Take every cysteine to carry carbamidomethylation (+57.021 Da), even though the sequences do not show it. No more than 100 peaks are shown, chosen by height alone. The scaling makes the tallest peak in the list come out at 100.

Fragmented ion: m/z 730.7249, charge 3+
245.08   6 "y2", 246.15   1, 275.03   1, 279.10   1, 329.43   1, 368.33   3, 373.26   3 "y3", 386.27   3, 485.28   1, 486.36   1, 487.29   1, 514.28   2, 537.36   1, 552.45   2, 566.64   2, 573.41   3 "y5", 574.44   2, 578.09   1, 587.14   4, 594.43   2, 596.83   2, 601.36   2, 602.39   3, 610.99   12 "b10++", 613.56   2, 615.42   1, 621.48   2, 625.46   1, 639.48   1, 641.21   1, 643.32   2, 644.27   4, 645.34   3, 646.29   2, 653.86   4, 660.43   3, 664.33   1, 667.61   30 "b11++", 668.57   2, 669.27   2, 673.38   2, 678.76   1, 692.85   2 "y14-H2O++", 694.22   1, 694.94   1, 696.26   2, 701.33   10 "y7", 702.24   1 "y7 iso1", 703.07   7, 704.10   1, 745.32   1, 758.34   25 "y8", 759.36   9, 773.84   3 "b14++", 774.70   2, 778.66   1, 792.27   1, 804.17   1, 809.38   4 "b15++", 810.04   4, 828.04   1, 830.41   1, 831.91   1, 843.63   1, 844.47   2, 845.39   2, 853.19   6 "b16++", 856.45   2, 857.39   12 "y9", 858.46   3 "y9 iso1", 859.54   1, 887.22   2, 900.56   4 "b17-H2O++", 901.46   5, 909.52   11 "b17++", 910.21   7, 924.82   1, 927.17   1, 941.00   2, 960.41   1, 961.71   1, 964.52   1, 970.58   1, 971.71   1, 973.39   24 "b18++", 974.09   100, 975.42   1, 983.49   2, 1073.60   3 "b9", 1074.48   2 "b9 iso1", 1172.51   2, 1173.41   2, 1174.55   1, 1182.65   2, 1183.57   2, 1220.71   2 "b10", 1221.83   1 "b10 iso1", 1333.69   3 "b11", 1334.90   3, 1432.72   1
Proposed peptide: FLKFHDIDGFLVGGASLKPE (very high, 99%)
PTMs: none
Molecular formula: C104H156N24O28
Calculated monoisotopic mass: 2189.1521 Da
Precursor error: +0.4 ppm
Observed mass: 2189.153 Da

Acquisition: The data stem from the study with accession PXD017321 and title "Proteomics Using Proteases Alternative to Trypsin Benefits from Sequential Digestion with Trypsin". Organism of origin: Schizosaccharomyces pombe OY26. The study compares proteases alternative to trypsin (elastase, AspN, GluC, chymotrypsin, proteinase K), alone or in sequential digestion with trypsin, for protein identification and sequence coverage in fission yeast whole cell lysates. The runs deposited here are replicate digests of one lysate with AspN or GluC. Recorded for this sample: strain: oy26; material: whole cell lysate; extract: in-gel digest with GluC. The peptides come from proteins digested with Glu-C. Instrument: LTQ Orbitrap Elite; fragmentation: CID. Low-resolution MS/MS; allow 0.5 m/z on fragment masses.